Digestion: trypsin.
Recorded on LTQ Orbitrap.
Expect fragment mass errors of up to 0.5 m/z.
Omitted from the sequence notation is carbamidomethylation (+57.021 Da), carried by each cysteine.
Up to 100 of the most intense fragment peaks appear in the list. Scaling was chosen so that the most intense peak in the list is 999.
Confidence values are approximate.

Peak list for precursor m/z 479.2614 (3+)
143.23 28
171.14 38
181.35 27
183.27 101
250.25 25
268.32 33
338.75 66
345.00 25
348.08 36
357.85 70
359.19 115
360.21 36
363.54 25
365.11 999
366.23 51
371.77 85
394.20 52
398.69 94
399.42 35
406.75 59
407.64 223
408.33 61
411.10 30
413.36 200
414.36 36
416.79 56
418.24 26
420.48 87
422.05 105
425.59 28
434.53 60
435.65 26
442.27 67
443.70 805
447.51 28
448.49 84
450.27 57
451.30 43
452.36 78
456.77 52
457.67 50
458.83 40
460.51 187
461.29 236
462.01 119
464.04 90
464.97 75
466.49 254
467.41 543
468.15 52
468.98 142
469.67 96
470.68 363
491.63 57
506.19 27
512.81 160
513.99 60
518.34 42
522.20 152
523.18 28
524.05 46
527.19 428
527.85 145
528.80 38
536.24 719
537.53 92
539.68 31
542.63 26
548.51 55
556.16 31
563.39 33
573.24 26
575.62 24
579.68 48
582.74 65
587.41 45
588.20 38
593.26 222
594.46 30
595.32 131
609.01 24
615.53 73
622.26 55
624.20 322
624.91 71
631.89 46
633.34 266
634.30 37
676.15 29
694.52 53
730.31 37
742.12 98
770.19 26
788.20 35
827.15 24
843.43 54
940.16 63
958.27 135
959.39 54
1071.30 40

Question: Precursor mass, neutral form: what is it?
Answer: 1434.762 Da, which is the difference m/z − 1.00728 multiplied by 3.

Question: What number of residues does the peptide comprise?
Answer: It contains 13 residues.

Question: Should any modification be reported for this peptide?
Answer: Affirmative: a heavy SILAC label on R13.

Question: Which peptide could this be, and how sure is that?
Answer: GITHIGYTDLPSR(+6.02) [very high, 99%]

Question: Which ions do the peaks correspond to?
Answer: 183.27 (y3++) | 365.11 (y3) | 366.23 (y3 iso1) | 371.77 (b7++) | 413.36 (b8-H2O++) | 422.05 (b8++) | 460.51 (y12+++) | 470.68 (b9-H2O++) | 522.20 (b5) | 523.18 (b5 iso1) | 527.19 (b10-H2O++) | 536.24 (b10++) | 582.74 (y10++) | 593.26 (y5) | 594.46 (y5 iso1) | 624.20 (y11-H2O++) | 633.34 (y11++) | 843.43 (b8) | 958.27 (b9) | 959.39 (b9 iso1)

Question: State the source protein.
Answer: NAD(P) transhydrogenase, mitochondrial (Nnt, Q61941), residues 367 to 379.